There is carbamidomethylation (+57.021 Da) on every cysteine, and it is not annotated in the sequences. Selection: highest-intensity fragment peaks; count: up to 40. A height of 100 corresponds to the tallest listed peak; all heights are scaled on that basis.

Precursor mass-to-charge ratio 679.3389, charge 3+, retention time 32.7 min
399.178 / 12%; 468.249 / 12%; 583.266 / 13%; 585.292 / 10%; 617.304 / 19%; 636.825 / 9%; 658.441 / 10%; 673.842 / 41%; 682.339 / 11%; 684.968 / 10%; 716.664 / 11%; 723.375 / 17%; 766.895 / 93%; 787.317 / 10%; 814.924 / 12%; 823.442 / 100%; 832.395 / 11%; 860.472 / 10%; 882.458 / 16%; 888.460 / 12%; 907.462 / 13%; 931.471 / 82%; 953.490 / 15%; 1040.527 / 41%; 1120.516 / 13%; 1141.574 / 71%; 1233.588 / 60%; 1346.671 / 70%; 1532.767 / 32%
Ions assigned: 823.442 y14^2+, 766.895 y13^2+, 931.471 y16^2+, 1346.671 y11, 1233.588 y10, 673.842 y11^2+, 1532.767 y13, 617.304 y10^2+, 723.375 y12^2+, 814.924 y14-17^2+, 860.472 y7
Suggested sequence: SSSELSVLDEEKEEEVVK (good)
Modifications: none
Chemical formula: C85H142N20O37
Theoretical neutral mass: 2034.9845 Da
Intensity explained: 64%
Bonds covered: 7 of 17
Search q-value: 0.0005
Measured neutral mass: 2034.995 Da
Residues the ladder does not order: S3-E4, D9-E11, K12-K18

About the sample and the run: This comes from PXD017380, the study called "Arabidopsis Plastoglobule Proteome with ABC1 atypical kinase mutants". Origin (species): Arabidopsis thaliana. Sample details: strain: Col-0; time: 2.5 weeks growth; medium: soil, 16 hour photoperiod. The peptides result from digestion with trypsin. Acquisition instrument: Q Exactive.